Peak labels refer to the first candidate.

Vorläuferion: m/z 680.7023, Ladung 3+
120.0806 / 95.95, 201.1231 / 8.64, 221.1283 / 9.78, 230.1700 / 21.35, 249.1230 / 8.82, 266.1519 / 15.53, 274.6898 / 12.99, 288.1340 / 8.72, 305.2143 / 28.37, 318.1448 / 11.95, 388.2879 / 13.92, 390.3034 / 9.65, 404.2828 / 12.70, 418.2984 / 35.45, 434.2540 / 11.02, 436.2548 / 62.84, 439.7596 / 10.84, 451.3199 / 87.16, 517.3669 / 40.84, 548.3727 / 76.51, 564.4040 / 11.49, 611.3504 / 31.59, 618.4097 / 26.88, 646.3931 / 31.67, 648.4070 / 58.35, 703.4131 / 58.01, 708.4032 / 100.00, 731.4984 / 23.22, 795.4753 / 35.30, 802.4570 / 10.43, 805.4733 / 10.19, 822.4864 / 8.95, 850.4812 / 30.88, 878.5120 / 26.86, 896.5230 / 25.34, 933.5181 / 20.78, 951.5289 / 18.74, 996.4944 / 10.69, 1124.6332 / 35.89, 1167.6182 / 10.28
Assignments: 451.32 y1, 611.35 y2, 708.40 y3, 436.25 b1, 646.39 b3, 703.41 b4, 850.48 b5, 951.53 b6, 933.52 b6-H2O, 1167.62 b8-H2O, 822.49 a5, 221.13 FT-CO internal, 249.12 FT internal, 120.08 immonium F, 305.21 tag ion
Match: [TMTpro]-MPLGFTFSFPC[Carbamidomethyl]K[TMTpro] (very strong, 99%)
Mass error: -0.9 ppm
Intensity explained: 52%
Source protein: Hexokinase-1 (Hk1, P17710)
Residues: 652-663
Residues whose order the peaks leave open: P2-L3, F7-F9
Further peaks fit a co-eluting peptide: [TMTpro]-IVMFTIDIGEAPK[TMTpro] [z=3] - 517.37 b2, 548.37 y2, 648.41 b3, 795.48 b4, 805.47 y5, 896.52 b5, 1124.63 b7

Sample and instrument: Taxon: Mus musculus. Recorded for this sample: material: chondrocytes; extract: total protein (unenriched); fraction: 06. Enzyme used for proteolysis: trypsin. The measurements were made on Orbitrap Fusion Lumos.